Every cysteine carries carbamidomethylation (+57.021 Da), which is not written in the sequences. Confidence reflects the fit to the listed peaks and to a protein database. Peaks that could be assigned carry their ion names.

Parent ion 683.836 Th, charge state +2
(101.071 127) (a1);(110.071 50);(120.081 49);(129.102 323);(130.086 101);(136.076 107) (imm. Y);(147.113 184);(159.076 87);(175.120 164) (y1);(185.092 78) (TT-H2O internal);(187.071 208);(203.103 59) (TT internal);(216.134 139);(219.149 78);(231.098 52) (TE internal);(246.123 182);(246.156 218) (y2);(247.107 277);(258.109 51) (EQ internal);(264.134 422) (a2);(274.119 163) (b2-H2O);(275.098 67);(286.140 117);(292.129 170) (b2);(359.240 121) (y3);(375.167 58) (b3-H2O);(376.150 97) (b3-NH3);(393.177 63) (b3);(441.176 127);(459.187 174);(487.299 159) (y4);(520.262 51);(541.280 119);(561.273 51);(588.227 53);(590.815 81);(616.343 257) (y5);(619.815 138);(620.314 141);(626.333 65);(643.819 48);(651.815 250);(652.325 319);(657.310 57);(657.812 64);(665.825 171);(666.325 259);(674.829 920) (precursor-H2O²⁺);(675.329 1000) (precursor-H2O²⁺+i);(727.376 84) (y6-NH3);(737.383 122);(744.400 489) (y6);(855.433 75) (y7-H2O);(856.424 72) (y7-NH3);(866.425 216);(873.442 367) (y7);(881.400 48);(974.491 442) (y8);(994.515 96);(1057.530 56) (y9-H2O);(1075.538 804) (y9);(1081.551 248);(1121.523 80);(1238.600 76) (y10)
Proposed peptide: QYTTEQEQIAR - secure
PTMs: none
Intensity explained: 58%
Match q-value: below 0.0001
Neutral mass: 1365.657 Da
Probable second peptide in the scan: DAVSKEAYEQVK (2+), giving 147.113 y1 | 187.071 b2 | 286.140 b3 | 737.383 y6 | 866.425 y7 | 994.515 y8 | 1081.551 y9

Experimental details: Enzyme: trypsin. The measurements used Orbitrap Exploris 480 as the mass spectrometer and HCD for fragmentation.